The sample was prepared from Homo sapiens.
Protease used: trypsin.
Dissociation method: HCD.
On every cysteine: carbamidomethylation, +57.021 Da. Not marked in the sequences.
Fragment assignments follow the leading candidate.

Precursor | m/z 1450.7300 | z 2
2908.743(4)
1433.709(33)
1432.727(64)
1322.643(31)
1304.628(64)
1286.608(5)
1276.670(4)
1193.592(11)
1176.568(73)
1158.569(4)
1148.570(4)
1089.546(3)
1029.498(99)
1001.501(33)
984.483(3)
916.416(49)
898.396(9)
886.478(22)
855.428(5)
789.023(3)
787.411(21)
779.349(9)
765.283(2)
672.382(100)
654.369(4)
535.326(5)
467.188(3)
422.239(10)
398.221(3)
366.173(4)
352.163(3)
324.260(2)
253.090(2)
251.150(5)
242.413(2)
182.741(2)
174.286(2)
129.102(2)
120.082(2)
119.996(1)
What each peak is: y_3 +FQK (422.239) | y_4 +L (535.326) | y_5 +H (672.382) | y_6 +D (787.411) | y_7 +V (886.478) | y_10 +FKD (1276.670) | b_9 (1001.501) | y_1-H2O (129.102) | y_8-NH3 (984.483) | b_22-H2O²⁺ (1304.628) | internal VDH (352.163) | internal HLF (398.221) | internal DVDH (467.188) | imm F (120.082)
Rank 1: VSEREATEVYMKNSFKDVDHLFQK - highly likely
PTMs: none | Elemental formula: C128H198N34O41S | Precursor error: +9.7 ppm | Cleavages seen: 7 of 23 | Taxon: Homo sapiens | Measured neutral mass: 2899.445 Da